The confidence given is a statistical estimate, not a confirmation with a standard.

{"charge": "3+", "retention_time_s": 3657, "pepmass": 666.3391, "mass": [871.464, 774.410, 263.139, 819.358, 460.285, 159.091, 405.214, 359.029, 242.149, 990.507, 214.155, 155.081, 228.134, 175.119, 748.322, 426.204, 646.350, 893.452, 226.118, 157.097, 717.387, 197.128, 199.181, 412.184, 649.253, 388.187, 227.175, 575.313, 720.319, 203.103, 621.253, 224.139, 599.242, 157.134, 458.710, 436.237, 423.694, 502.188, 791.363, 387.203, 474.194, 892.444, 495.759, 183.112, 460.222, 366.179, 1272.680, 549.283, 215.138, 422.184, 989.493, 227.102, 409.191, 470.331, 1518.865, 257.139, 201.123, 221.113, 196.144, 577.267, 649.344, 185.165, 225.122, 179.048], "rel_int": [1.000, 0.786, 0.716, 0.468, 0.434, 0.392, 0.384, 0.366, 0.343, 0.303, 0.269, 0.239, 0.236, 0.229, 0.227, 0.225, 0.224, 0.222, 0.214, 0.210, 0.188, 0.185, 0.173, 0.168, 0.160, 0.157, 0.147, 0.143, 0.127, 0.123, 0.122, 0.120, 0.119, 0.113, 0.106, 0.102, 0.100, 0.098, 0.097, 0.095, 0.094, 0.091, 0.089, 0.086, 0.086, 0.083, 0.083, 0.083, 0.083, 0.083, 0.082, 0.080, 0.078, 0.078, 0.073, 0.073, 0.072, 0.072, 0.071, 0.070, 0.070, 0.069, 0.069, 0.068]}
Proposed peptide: GC[Carbamidomethyl]FHFVAPPLPGAADITAR
Chance of being right: 0.99
Molecular formula: C91H137N25O24S
Theoretical neutral mass: 1995.9989 Da
Error: -1.7 ppm
Intensity explained: 39%
Bonds covered: 12 of 18
Protein match: Aspartate aminotransferase (MMYC01_200901, A0A175WED4)
Species: Madurella mycetomatis
Observed mass: 1995.995 Da
Specificity: one end was not made by the enzyme
Order taken from the database: G1-H4, P9-L10, I16-A18
Fragment annotation:
175.119  y1
226.118  internal-PGA
412.184  internal-PGAAD
436.237  y9^2
458.710  b8^2
460.285  y4
474.194  a4
502.188  b4
575.313  y5
646.350  y6
649.253  b5
717.387  y7
748.322  b6
774.410  y8
791.363  a7
819.358  b7
871.464  y9

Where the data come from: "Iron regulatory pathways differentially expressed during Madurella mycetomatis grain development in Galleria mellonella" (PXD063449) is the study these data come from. The biological source of the sample is Madurella mycetomatis. Conditions of this sample: strain: MM55; material: mycelia; treatment: iron limitation; time: 7 days; medium: iron-deplete yeast nitrogen base with glucose and glutamine, pH 6.5; extract: SDS lysate, FASP tryptic digest. Digestion enzyme: trypsin. Precursors were fragmented using HCD; instrument: Q Exactive.